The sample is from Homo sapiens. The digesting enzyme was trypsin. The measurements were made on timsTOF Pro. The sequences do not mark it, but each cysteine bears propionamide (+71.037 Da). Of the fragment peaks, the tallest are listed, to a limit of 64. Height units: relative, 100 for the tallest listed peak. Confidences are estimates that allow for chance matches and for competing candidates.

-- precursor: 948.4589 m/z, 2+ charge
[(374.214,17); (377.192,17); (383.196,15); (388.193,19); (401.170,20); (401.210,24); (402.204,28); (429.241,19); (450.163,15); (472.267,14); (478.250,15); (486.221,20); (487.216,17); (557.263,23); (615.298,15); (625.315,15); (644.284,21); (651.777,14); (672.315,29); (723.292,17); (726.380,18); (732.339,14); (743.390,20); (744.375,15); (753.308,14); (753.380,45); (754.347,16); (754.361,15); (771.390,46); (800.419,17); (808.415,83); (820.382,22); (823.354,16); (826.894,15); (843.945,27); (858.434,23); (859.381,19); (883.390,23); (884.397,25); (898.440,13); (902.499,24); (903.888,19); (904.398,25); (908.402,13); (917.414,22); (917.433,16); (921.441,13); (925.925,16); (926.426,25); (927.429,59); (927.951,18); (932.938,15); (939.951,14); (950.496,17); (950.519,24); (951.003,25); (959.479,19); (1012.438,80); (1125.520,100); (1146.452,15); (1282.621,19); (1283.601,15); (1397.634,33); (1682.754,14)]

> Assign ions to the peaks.
y3 (377.192); b4-H2O (383.196); b4 (401.210); y4 (478.250); b6 (615.298); y5 (625.315); b7 (672.315); a8 (743.390); b8-H2O (753.380); y6 (754.361); b8 (771.390); y7 (883.390); y7 iso1 (884.397); precursor-NH3++ (939.951); y8 (1012.438); y9 (1125.520)

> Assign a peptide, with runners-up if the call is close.
TLADVN(deam)GVIEEEFTMAR [fairly confident, 95%]

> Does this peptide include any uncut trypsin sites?
No missed cleavages.